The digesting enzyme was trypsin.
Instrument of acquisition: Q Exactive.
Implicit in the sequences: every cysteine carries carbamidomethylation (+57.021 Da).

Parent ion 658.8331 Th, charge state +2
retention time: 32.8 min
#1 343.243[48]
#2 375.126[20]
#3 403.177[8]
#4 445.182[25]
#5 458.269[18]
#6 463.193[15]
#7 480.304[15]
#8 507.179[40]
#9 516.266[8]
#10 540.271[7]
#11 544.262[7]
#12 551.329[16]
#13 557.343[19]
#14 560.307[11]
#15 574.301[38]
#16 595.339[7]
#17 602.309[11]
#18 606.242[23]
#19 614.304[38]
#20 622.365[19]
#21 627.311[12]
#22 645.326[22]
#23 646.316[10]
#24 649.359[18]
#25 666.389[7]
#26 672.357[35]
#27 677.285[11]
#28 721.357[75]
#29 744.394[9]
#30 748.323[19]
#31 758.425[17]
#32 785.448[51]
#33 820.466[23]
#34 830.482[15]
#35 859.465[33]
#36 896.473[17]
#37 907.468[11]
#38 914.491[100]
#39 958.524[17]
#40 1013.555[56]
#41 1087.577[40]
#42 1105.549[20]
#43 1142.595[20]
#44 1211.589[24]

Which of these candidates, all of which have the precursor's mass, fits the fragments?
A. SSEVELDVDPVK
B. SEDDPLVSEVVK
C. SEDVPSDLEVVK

SSEVELDVDPVK (A).

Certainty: 99%
Peak identities: 458.27: y4, 672.36: y6, 785.45: y7, 914.49: y8, 1013.56: y9, 1142.60: y10, 403.18: b4, 896.47: y8-H2O, 627.31: b6-H2O